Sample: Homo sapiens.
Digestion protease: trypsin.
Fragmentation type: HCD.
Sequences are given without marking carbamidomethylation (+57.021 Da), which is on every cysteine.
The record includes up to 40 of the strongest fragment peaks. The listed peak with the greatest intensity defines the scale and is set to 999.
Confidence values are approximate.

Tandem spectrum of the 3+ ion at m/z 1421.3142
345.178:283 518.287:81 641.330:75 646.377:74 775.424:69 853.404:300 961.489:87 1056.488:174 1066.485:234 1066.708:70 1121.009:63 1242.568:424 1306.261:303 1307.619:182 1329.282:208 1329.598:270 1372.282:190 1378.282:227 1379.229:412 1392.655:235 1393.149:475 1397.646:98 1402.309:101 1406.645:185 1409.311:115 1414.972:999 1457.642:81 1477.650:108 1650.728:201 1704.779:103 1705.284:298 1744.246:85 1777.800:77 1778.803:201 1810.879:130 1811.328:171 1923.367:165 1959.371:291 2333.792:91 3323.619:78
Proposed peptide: KTDAPQPDVKEEEEEKEEEKDKGDEEEEGEEKLEEK selected as M+1, probability 90%
Explained intensity: 66%
Protein match: Calnexin (CANX, P27824)
Observed mass: 4260.921 Da (M+1 peak)
Order not fixed by the main ion series: T2-D3, P5-Q6, P7-D8, V9-E18, K20-D21, K22-D24, G29-E30, L33-K36
Peak identities:
345.178 283 b3
518.287 81 y4
641.330 75 b6
646.377 74 y5
775.424 69 y6
853.404 300 b8
961.489 87 y8
1056.488 174 b18 2+
1066.485 234 y18-H2O 2+
1066.708 70 n/a
1121.009 63 b19 2+
1242.568 424 b21 2+
1306.261 303 y33 3+
1307.619 182 n/a
1329.282 208 n/a
1329.598 270 n/a
1372.282 190 n/a
1378.282 227 y35 3+
1379.229 412 n/a
1392.655 235 b24 2+
1393.149 475 b24 2+ iso1
1397.646 98 n/a
1402.309 101 n/a
1406.645 185 n/a
1409.311 115 n/a
1414.972 999 precursor-H2O 3+
1457.642 81 n/a
1477.650 108 y12
1650.728 201 b28 2+
1704.779 103 y28 2+
1705.284 298 y28 2+ iso1
1744.246 85 n/a
1777.800 77 y15
1778.803 201 y15 iso1
1810.879 130 n/a
1811.328 171 n/a
1923.367 165 y32 2+
1959.371 291 n/a
2333.792 91 n/a
3323.619 78 n/a